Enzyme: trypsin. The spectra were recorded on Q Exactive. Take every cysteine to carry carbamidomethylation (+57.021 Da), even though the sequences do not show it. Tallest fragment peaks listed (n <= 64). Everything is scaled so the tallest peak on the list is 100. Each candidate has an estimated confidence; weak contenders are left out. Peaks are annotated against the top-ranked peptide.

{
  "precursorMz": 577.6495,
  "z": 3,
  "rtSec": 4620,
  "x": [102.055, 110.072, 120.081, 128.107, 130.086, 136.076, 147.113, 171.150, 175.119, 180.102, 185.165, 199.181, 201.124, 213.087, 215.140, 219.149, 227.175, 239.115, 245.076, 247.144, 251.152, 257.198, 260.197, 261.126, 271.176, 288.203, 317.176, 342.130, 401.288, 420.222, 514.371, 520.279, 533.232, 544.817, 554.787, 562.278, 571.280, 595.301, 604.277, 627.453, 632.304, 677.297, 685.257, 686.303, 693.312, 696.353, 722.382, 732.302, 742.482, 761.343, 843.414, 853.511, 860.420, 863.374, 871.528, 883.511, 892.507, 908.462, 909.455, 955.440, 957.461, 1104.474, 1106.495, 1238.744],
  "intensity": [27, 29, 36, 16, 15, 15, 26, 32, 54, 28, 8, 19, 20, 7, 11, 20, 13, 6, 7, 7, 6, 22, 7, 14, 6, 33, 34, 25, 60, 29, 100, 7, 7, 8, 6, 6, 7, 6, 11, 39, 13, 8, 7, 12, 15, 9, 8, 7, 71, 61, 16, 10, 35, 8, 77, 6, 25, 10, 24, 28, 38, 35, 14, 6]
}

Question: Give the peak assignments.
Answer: 175.119 y1 +R | 288.203 y2 +L | 401.288 y3 +L | 514.371 y4 +L | 627.453 y5 +I | 742.482 y6 +D | 871.528 y7 +E | 420.222 b3 +KQY | 632.304 b5 +PD | 761.343 b6 +E | 860.420 b7 +V | 1104.474 b9 +ED | 722.382 b12(2+) +ILL | 271.176 y2-NH3 | 853.511 y7-H2O | 120.081 b2-H2O(2+) | 199.181 int(IL-CO) | 213.087 int(PD) | 227.175 int(IL) | 245.076 int(DE) | 261.126 int(YP) | 342.130 int(PDE) | 102.055 imm E | 136.076 imm Y

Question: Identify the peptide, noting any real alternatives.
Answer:
#1 KQYPDEVEDILLLR [almost certain]